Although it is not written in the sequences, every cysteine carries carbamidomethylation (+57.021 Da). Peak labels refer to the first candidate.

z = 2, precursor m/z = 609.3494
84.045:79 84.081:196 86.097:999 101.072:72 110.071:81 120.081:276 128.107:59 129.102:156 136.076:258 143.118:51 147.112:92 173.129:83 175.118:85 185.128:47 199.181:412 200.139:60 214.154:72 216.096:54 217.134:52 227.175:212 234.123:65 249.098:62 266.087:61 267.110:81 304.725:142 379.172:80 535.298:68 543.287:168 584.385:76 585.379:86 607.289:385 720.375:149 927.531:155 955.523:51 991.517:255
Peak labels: Imm-L/I = 86.10, a2+ = 199.18, y5+ = 607.29, y9+ = 991.52, b2+ = 227.18, y5-CH4SO+ = 543.29, y9-CH4SO+ = 927.53, y6+ = 720.38, y1+ = 175.12, internal IA = 185.13
Peptide candidates:
1. LIASLIPM[+15.9949]TSR 0.90
Calculated mass: 1216.6849 Da | Matched intensity: 54% | Bond coverage: 4 of 10 | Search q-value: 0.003 | Species: Homo sapiens | Residues whose order the peaks leave open: A3-L5, P7-S10

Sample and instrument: Species: Homo sapiens. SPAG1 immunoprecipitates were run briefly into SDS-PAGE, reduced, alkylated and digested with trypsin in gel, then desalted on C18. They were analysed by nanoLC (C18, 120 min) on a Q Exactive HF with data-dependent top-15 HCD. Digest: trypsin. MS/MS on Q Exactive HF, fragmentation by HCD.